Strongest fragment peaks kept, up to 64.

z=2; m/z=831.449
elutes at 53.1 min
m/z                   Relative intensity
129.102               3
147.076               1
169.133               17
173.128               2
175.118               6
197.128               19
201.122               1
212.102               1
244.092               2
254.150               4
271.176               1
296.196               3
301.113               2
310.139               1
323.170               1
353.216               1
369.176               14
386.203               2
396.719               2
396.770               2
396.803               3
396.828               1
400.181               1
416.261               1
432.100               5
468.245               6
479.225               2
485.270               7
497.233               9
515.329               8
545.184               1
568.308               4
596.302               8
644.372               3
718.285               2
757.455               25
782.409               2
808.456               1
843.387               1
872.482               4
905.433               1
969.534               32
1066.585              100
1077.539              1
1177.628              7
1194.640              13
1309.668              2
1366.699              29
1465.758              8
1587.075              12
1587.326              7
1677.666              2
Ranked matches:
- VPVGDQPPDIEVQIR (99%)
Modifications: none | Matched intensity: 86% | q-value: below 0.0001 | Neutral mass: 1660.883 Da | Order taken from the database: V1-P2, Q13-I14
Fragment matches: 1066.585 = y9, 969.534 = y8, 1366.699 = y12, 757.455 = y6, 197.128 = b2, 169.133 = a2, 369.176 = internal PVGD, 1194.640 = y10, 497.233 = internal PVGDQ, 515.329 = y4, 1465.758 = y13, 596.302 = b6, 1177.628 = y10-17, 485.270 = y8(2+), 468.245 = b5, 175.118 = y1, 872.482 = y7, 254.150 = internal PVG, 568.308 = a6, 296.196 = b3, 644.372 = y5, 1309.668 = y11, 301.113 = internal GDQ, 244.092 = internal DQ, 323.170 = internal QPP, 310.139 = internal PPD, 353.216 = b4, 271.176 = y2-17, 905.433 = b9, 416.261 = y3, 400.181 = internal VGDQ

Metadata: The sample material stems from Schistosoma mansoni. Sample conditions: material: esophageal fragment of adult worm; time: adult, 45 days after mouse infection. The proteins were cleaved with trypsin. Instrument = Q Exactive HF.